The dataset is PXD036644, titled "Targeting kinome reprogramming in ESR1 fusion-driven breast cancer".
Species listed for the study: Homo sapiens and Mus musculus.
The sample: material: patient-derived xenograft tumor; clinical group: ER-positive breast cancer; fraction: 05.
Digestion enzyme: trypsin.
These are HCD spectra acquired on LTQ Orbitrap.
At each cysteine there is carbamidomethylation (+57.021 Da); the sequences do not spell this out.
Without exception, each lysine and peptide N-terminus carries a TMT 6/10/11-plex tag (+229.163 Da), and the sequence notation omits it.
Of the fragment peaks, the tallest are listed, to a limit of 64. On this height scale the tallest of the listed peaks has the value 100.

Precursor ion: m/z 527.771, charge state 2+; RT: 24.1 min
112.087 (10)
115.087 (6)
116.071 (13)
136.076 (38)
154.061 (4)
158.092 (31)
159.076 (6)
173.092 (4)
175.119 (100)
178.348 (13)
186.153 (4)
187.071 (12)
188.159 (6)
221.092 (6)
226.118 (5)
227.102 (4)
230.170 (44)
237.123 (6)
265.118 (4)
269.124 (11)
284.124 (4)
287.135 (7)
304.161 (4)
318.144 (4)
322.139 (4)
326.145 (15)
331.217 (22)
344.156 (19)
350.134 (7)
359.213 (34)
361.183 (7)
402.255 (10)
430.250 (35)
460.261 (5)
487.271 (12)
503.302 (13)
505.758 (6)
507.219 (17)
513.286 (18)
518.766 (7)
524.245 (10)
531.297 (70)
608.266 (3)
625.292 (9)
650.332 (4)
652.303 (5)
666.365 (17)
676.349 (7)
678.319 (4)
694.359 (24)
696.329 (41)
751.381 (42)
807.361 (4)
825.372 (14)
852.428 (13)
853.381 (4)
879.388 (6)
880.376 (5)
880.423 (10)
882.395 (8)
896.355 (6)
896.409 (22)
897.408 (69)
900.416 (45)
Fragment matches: 112.087 imm(R-NH3) | 136.076 imm(Y) | 158.092 y1-NH3 | 159.076 GE-CO internal | 173.092 AT internal | 175.119 y1 | 187.071 GE internal | 221.092 YG internal | 230.170 intact tag | 237.123 TY-CO internal | 265.118 TY internal | 287.135 y2-NH3 | 304.161 y2 | 322.139 TYG internal | 331.217 a1 | 344.156 y3-NH3 | 350.134 YGE internal | 359.213 b1 | 361.183 y3 | 402.255 a2 | 430.250 b2 | 503.302 a3 | 507.219 y4-NH3 | 513.286 b3-H2O | 518.766 precursor-H2O²⁺ | 524.245 y4 | 531.297 b3 | 608.266 y5-NH3 | 625.292 y5 | 666.365 a4 | 676.349 b4-H2O | 678.319 y6-H2O | 694.359 b4 | 696.329 y6 | 751.381 b5 | 852.428 a6 | 880.423 b6
Candidates, best first:
#1 EATYGER - confident
Chemical formula: C42[13C]4H72N11[15N]O16
Monoisotopic mass: 1053.5294 Da
Matched intensity: 70%
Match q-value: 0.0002
Precursor neutral mass: 1053.527 Da
Order not fixed by the main ion series: none